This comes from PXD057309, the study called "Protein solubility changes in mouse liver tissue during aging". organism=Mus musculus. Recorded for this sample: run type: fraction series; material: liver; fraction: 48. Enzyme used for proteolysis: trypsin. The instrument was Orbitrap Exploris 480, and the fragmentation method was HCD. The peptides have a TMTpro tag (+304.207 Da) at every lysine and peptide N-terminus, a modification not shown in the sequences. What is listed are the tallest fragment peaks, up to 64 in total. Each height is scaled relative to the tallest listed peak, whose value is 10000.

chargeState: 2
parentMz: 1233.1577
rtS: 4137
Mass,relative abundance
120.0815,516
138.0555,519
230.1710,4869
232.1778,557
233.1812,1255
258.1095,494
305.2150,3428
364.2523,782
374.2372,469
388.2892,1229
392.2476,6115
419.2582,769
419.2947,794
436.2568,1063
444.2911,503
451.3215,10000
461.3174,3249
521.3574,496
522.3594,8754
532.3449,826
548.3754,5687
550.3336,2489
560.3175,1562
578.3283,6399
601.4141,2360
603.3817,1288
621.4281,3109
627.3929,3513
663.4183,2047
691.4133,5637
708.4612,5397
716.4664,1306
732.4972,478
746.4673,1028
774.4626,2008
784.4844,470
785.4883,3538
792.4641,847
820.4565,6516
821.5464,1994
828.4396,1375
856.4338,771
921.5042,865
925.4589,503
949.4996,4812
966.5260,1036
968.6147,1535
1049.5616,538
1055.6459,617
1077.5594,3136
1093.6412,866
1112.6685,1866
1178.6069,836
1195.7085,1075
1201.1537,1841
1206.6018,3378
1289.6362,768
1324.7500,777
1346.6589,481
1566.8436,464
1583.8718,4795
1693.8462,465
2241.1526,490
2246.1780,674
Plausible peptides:
1. SWIEEQEM[+15.9949]GSFLSVAK	confident, 99%
Modifications: oxidation on M8
Formula: C98[13C]14H175N21[15N]4O34S
Calculated monoisotopic mass: 2464.2805 Da
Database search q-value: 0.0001
Protein match: Cytosol aminopeptidase (Lap3, Q9CPY7)
Neutral mass: 2464.301 Da
Residues the ladder does not order: none
Ions assigned: {"y1": 451.3215, "y2": 522.3594, "y3": 621.4281, "y4": 708.4612, "y5": 821.5464, "y6": 968.6147, "y7": 1055.6459, "y8": 1112.6685, "b1": 392.2476, "b2": 578.3283, "b3": 691.4133, "b4": 820.4565, "b5": 949.4996, "b6": 1077.5594, "b7": 1206.6018, "y9-CH4SO": 1195.7085, "y10-CH4SO": 1324.7500, "b2-H2O": 560.3175, "b8-CH4SO": 1289.6362, "b9-CH4SO": 1346.6589, "b12-CH4SO": 1693.8462, "a1": 364.2523, "a2": 550.3336, "a3": 663.4183, "a4": 792.4641, "a5": 921.5042, "a6": 1049.5616, "a7": 1178.6069, "p-CH4SO(2+)": 1201.1537, "internal-EQ": 258.1095, "F immonium": 120.0815, "whole tag": 305.2150}